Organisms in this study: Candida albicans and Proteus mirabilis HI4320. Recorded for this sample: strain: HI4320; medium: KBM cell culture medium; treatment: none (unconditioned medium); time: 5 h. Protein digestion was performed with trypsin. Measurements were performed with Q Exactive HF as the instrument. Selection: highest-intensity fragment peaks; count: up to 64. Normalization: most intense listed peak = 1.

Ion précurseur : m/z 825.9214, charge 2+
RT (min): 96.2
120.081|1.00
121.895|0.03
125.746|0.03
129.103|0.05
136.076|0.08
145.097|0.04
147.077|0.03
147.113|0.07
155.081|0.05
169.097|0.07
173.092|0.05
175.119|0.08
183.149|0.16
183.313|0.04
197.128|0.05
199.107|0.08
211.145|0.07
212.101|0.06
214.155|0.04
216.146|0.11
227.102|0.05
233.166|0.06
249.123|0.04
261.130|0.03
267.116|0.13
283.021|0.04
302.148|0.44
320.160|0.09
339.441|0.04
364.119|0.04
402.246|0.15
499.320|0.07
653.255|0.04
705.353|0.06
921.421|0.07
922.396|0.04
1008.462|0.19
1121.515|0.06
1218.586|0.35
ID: ATFLPISSETSDINR
Confidence: 99%
Could also be: -
Theoretical neutral mass: 1649.8261 Da
Precursor error: +1.3 ppm
Matched intensity: 68%
Bonds covered: 8 of 14
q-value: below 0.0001
Source protein: Oligopeptide ABC transporter, oligopeptide-binding protein (oppA2, B4EXB1)
Residues: 249-263
Organism: Proteus mirabilis
Neutral mass: 1649.828 Da
Order not shown by the fragments: A1-T2, P5-I6, S8-E9, T10-D12, I13-N14
Peak identities:
120.081|1.00 imm. F
121.895|0.03 ?
125.746|0.03 ?
129.103|0.05 ?
136.076|0.08 ?
145.097|0.04 a(2)+
147.077|0.03 ?
147.113|0.07 ?
155.081|0.05 b(2)-H2O+
169.097|0.07 ?
173.092|0.05 b(2)+
175.119|0.08 y(1)+
183.149|0.16 LP-CO internal
183.313|0.04 ?
197.128|0.05 ?
199.107|0.08 ?
211.145|0.07 LP internal
212.101|0.06 ?
214.155|0.04 ?
216.146|0.11 ?
227.102|0.05 ?
233.166|0.06 ?
249.123|0.04 TF internal
261.130|0.03 ?
267.116|0.13 ?
283.021|0.04 ?
302.148|0.44 b(3)-H2O+
320.160|0.09 b(3)+
339.441|0.04 ?
364.119|0.04 ?
402.246|0.15 y(3)+
499.320|0.07 ?
653.255|0.04 ?
705.353|0.06 y(6)+
921.421|0.07 y(8)+
922.396|0.04 ?
1008.462|0.19 y(9)+
1121.515|0.06 ?
1218.586|0.35 y(11)+